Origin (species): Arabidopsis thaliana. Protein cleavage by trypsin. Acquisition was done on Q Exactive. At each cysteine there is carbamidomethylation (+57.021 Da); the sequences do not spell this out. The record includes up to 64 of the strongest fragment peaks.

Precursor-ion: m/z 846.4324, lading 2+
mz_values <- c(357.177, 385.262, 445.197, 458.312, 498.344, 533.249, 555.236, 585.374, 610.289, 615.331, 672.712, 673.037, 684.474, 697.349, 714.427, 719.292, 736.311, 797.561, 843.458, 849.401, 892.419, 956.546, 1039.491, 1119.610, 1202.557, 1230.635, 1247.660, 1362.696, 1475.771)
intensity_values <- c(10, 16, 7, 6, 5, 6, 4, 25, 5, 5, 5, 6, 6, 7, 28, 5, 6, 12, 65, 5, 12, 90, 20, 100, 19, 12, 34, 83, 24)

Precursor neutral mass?
The m/z less the proton mass (1.00728), all multiplied by 2, is 1690.850 Da.

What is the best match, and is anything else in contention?
SELDQYLEESLIPR (confidence 98%)

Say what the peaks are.
y3+ +IPR = 385.262, y4+ +L = 498.344, y5+ +S = 585.374, y6+ +E = 714.427, y7+ +E = 843.458, y8+ +L = 956.546, y9+ +Y = 1119.610, y10+ +Q = 1247.660, y11+ +D = 1362.696, y12+ +L = 1475.771, b4+ = 445.197, b6+ +QY = 736.311, b7+ +L = 849.401, y10-NH3+ = 1230.635, y10-H2O++ = 615.331, b5-H2O+ = 555.236, b6-NH3+ = 719.292, internal LDQ = 357.177

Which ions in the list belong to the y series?
y3, y4, y5, y6, y7, y8, y9, y10, y11 and y12.

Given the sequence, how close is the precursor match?
+5.2 ppm, based on a calculated m/z of 846.4280.

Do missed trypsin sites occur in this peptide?
Count: 0.

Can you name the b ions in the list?
b4, b6 and b7.